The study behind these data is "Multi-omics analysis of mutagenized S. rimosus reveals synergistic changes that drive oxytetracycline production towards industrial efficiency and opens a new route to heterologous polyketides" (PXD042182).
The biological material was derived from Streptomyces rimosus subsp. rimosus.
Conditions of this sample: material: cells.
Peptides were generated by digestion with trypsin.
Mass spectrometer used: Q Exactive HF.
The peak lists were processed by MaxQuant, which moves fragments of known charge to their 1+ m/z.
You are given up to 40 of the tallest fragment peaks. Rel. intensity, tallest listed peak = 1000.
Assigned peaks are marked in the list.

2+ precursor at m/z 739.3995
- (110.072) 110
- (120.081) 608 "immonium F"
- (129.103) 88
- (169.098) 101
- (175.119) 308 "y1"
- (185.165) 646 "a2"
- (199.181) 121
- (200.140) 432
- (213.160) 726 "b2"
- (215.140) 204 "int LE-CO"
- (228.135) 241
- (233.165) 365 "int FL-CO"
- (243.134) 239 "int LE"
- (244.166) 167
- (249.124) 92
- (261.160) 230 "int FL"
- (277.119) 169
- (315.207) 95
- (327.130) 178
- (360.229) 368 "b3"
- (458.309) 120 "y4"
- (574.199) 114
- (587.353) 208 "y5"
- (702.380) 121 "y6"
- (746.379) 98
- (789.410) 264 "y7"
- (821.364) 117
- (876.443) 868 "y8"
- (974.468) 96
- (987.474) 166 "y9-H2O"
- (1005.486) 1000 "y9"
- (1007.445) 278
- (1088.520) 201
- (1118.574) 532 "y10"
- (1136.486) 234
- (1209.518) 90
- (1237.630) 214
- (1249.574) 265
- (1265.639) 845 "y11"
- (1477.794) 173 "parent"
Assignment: IVFLESSDEALVR
Est. probability: 99%
Runners-up: none
PTMs: none
Matched intensity: 70%
Bonds covered: 9 of 12
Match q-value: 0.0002
Protein: GlmZ(SRNA)-inactivating NTPase (SRIMR7_31400, A0ABY3ZE02)
Location: 132-144
Organism: Streptomyces rimosus
Measured neutral mass: 1476.784 Da